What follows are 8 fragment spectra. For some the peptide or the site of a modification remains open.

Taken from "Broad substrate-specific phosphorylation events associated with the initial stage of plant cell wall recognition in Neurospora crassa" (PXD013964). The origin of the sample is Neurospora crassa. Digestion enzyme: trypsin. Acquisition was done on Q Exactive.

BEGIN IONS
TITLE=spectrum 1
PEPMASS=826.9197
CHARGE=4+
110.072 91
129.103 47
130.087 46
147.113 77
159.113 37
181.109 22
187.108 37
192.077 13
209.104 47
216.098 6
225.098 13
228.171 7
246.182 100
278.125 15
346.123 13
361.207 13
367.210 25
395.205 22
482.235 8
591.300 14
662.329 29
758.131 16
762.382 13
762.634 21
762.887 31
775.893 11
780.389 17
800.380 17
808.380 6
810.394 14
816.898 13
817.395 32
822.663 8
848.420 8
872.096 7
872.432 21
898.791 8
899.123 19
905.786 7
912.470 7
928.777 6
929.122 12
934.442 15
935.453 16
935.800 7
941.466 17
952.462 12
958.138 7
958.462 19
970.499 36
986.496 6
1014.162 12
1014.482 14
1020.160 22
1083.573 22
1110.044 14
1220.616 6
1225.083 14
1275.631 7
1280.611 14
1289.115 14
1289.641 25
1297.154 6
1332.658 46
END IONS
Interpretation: no reliable match

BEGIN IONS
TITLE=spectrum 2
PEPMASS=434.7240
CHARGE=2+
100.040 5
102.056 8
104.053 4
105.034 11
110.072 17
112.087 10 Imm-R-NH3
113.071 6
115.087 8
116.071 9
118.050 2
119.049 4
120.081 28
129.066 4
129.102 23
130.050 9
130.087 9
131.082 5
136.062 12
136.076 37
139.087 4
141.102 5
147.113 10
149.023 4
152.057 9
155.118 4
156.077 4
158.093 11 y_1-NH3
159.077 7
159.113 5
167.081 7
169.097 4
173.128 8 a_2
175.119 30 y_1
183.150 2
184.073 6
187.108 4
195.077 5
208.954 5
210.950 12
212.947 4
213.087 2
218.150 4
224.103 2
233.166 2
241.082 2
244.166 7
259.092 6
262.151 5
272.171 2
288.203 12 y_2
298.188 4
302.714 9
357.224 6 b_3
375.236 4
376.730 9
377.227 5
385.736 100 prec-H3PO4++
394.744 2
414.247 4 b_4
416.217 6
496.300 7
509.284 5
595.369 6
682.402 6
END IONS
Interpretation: SIRGS(ph)IR - 0.30; else S(ph)IRGSIR - 0.15
The doubt is over which residue is modified.

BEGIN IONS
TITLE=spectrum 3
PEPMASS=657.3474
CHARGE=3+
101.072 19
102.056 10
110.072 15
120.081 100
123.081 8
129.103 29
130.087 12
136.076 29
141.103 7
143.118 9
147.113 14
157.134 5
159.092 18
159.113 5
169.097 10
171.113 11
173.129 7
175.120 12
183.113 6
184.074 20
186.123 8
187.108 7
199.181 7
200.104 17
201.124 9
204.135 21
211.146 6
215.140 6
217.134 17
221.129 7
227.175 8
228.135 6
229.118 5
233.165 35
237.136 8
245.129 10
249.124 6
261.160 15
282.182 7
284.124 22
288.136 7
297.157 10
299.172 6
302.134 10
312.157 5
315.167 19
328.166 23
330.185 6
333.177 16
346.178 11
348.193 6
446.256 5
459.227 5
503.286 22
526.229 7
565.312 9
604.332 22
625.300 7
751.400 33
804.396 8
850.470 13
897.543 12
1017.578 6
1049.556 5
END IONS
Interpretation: unassigned

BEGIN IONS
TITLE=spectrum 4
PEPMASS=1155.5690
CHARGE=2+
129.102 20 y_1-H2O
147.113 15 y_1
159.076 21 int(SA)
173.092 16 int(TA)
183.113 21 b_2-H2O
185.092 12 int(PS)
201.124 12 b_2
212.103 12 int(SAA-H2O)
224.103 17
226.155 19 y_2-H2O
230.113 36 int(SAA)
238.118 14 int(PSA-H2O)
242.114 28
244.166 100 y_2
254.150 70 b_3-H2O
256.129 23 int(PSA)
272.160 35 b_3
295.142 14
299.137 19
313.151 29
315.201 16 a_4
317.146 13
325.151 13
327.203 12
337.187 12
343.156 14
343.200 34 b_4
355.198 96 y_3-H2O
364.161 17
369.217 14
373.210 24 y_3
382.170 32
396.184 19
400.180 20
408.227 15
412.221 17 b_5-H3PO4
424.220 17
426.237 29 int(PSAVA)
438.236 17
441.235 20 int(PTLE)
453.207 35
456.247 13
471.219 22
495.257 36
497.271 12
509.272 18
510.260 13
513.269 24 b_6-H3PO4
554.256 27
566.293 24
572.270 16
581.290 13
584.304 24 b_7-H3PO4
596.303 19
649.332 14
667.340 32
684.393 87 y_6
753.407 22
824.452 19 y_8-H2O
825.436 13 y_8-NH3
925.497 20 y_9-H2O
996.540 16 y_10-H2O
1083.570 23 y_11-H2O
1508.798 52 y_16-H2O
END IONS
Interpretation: LSAAS(ph)TATPSAVASATASPTLEPK with an M+1 precursor - 0.90
Calculated mass: 2308.1199 Da | Cleavages seen: 7 of 23

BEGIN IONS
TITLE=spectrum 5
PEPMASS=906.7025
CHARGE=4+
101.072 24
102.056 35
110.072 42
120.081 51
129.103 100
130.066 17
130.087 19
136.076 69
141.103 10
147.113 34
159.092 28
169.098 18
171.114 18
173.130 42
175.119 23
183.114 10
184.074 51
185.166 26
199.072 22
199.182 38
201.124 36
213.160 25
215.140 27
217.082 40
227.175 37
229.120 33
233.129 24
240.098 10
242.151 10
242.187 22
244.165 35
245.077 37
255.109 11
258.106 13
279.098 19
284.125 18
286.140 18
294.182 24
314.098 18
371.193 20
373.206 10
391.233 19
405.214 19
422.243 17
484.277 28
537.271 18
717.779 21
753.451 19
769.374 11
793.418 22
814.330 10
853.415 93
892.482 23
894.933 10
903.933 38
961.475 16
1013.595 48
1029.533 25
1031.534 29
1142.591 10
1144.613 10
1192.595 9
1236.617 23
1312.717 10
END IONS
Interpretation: unassigned

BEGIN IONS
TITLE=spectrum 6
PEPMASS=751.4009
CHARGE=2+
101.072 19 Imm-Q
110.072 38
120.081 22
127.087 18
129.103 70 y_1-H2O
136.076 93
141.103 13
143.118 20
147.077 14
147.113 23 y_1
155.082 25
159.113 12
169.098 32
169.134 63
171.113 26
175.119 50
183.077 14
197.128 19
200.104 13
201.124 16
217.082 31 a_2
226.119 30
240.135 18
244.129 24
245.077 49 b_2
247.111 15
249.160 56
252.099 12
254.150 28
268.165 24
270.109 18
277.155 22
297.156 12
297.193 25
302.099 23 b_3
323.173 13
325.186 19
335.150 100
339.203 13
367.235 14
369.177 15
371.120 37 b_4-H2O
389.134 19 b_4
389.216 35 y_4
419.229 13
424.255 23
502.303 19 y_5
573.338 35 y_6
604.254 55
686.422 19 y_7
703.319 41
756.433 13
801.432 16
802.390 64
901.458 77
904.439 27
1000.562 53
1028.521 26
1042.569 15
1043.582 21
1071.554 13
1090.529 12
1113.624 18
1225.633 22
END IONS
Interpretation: DEGSIGGTVIALGGQK - 0.98
Calculated mass: 1500.7784 Da | Cleavages seen: 8 of 15 | Source protein: Small nucleolar ribonucleoprotein complex subunit (NCU03018, Q7SGZ8) | Residues: 464-479

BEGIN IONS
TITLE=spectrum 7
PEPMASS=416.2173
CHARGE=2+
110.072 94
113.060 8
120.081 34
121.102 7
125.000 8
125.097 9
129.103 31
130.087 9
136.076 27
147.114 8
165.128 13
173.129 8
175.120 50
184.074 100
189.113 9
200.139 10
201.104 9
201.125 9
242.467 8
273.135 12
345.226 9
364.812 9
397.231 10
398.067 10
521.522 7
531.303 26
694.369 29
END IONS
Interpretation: unidentified

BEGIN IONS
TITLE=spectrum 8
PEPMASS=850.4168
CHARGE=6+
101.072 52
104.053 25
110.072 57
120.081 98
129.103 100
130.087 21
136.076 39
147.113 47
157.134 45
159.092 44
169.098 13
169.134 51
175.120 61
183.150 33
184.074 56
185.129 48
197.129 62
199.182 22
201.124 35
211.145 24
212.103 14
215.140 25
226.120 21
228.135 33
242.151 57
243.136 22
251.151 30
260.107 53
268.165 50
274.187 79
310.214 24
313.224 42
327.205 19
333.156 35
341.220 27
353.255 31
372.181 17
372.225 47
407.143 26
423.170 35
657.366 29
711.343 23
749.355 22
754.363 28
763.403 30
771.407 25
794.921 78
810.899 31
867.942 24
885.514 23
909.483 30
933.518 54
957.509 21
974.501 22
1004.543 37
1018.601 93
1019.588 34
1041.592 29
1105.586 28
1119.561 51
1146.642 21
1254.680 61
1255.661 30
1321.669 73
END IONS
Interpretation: not identified